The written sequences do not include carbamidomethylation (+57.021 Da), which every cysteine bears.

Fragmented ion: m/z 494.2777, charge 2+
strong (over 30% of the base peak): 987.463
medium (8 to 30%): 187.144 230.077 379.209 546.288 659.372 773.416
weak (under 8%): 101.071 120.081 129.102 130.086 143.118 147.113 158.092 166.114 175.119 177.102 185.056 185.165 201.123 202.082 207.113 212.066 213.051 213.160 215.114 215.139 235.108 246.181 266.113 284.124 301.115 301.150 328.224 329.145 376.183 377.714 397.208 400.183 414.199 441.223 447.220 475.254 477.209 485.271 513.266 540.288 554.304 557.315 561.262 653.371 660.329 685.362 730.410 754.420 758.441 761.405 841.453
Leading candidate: TILVNANDK, probability 99%
Mods: none
Precursor error: +1.2 ppm
Matched intensity: 20%
Bond coverage: 6 of 8
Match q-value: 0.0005
Measured neutral mass: 986.541 Da
Ions assigned:
  187.144 a(2)+
  773.416 y(7)+
  215.139 b(2)+
  561.262 y(5)+
  660.329 y(6)+
  147.113 y(1)+
  129.102 y(1)-H2O+
  447.220 y(4)+
  485.271 parent-H2O++
  328.224 b(3)+
  130.086 y(1)-NH3+
  376.183 y(3)+

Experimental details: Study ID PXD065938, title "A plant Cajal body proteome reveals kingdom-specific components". The biological material was derived from Nicotiana benthamiana. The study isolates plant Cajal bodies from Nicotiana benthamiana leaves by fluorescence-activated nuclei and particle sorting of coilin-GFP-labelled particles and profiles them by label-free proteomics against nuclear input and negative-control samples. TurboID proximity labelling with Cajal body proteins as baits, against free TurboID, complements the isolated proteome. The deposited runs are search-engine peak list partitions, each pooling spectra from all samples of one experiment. Sample details: material: leaf nuclear fractions and isolated Cajal bodies; extract: fluorescence-activated sorted nuclei and particles, crosslink reversed; method: label-free, Orbitrap Exploris 480, top20 HCD; pooled peak list. The sample was digested using trypsin. Peaks come from MaxQuant's processed lists, in which most multiply charged fragments are given as 1+.